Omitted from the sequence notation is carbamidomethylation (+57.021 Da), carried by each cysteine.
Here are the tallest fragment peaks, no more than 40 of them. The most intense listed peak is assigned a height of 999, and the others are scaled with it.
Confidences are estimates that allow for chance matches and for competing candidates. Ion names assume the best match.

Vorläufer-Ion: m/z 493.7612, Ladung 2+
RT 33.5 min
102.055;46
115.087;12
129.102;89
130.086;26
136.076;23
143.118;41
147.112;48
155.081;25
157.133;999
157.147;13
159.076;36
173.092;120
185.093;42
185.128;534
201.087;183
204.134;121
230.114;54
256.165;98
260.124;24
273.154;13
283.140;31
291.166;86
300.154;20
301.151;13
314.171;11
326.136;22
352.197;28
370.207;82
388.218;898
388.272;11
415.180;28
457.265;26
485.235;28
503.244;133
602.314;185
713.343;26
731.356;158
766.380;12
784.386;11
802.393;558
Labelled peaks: 147.112 = y1, 204.134 = y2, 291.166 = y3, 388.218 = y4, 503.244 = y5, 602.314 = y6, 731.356 = y7, 802.393 = y8, 185.128 = b2, 256.165 = b3, 129.102 = y1-H2O, 130.086 = y1-NH3, 273.154 = y3-H2O, 370.207 = y4-H2O, 485.235 = y5-H2O, 713.343 = y7-H2O, 784.386 = y8-H2O, 157.133 = a2, 173.092 = internal AE-CO, 185.093 = internal PS, 201.087 = internal AE, 300.154 = internal AEV, 314.171 = internal LAE, 415.180 = internal AEVD, 102.055 = imm(E)
Ranking:
- ALAEVDPSGK (prob. 0.99)
PTMs: none
Precursor error: -0.2 ppm
Matched intensity: 92%
Bond coverage: 8 of 9
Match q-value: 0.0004
Neutral mass: 985.508 Da

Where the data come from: The sample originates from Chlorella vulgaris. Sample conditions: material: whole cells; treatment: spark discharge; extract: pellet; time: directly processed. Digestion: trypsin. For these measurements the instrument was Q Exactive and fragmentation was done by HCD.